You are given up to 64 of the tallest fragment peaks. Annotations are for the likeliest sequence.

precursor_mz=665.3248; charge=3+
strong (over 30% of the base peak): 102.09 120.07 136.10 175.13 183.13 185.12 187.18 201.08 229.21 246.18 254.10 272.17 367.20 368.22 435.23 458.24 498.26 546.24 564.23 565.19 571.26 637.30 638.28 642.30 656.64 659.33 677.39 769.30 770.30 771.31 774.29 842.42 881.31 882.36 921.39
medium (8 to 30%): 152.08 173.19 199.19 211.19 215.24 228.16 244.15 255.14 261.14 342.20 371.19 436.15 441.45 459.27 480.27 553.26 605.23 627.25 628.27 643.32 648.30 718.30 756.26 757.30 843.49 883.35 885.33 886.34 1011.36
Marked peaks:
ion	m/z
y1 +R	175.13
y2 +P	272.17
y3 +Y	435.23
y4 +E	564.23
y5 +L	677.39
y7 +GF	881.31
y7(2+)	441.45
b2 +(+26)-IN	254.10
b3 +L	367.20
b4 +M	498.26
b5 +E	627.25
b6 +E	756.26
b7 +E	885.33
b4-18	480.27
b13-18(2+)	771.31
Imm-F	120.07
Imm-Y	136.10
Candidate sequences:
- (+26)-INLMEEEVEGFLEYPR - 0.85
Precursor error: +1.1 ppm | Matched intensity: 30% | Neutral mass: 1992.953 Da | Order not shown by the fragments: I1-N2, V8-E9, G10-F11

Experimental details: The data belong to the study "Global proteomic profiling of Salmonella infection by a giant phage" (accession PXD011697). Sampled organism(s): Salmonella phage SPN3US. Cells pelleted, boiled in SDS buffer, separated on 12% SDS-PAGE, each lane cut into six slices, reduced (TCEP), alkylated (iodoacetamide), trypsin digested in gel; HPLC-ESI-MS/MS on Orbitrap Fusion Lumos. Sample details: material: cells; medium: M9CA medium with glucose. enzyme=trypsin. Spectra were acquired on Orbitrap Fusion Lumos. MS2 resolution: low (0.5 m/z tolerance).